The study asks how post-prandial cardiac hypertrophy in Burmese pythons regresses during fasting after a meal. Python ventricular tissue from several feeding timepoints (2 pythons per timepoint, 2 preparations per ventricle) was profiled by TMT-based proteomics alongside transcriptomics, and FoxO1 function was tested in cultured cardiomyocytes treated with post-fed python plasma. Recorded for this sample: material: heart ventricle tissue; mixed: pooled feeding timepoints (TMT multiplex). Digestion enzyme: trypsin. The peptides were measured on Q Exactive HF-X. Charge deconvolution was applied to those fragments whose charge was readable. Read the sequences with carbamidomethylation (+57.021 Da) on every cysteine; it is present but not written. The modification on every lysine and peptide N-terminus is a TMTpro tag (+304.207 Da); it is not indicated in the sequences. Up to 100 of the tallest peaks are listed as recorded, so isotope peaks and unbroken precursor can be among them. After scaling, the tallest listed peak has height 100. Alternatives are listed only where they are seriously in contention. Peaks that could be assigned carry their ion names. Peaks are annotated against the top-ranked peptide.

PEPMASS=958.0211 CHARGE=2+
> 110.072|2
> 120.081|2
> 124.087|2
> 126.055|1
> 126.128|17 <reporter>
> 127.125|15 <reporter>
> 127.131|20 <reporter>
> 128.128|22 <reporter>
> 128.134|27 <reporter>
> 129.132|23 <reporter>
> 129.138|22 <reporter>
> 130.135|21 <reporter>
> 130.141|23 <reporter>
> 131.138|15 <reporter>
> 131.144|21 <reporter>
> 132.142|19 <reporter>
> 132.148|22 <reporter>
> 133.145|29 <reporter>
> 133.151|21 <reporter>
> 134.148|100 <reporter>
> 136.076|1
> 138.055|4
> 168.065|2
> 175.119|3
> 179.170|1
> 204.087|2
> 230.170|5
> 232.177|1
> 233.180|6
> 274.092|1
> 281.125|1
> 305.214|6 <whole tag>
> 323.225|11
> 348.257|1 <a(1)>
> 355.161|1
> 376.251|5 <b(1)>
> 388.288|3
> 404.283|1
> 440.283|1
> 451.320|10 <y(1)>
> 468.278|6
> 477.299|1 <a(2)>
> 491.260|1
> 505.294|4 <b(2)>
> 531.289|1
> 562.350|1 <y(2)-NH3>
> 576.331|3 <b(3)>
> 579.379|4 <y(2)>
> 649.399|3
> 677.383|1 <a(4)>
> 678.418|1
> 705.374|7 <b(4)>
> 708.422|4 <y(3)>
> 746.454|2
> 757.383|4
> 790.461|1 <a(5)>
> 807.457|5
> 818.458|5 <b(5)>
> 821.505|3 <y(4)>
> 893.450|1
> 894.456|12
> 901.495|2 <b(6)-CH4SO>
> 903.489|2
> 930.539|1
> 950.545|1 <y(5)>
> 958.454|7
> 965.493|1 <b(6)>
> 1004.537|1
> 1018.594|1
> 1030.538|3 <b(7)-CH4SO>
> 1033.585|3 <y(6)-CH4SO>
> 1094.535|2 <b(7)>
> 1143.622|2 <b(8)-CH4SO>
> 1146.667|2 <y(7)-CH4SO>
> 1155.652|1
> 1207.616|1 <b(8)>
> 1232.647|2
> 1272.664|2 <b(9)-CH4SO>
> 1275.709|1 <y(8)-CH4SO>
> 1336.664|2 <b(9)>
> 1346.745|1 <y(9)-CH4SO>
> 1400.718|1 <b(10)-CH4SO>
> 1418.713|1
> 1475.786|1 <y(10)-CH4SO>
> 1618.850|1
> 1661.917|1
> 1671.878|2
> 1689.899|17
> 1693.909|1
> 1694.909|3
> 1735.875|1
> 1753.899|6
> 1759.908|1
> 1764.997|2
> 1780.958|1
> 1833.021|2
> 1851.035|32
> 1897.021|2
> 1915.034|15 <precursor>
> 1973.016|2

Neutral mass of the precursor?
A neutral mass of 1914.028 Da follows from (m/z − 1.00728) × 2.

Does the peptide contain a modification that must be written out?
Modified: yes (oxidation on M6).

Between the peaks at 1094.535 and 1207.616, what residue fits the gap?
A residue mass of 113.084, that of leucine or isoleucine (L/I), matches the observed gap of 113.081.

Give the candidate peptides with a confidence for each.
AEAELM(ox)ELEQK [99%]

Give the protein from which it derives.
Myosin-11 isoform X1 (MYH11, A0A9F5IT46), residues 878 to 888.

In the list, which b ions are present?
b1, b2, b3, b4, b5, b6, b7, b8 and b9.

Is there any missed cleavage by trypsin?
No missed sites.

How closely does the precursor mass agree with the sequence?
From the calculated m/z, 958.0205, an error of +0.6 ppm follows.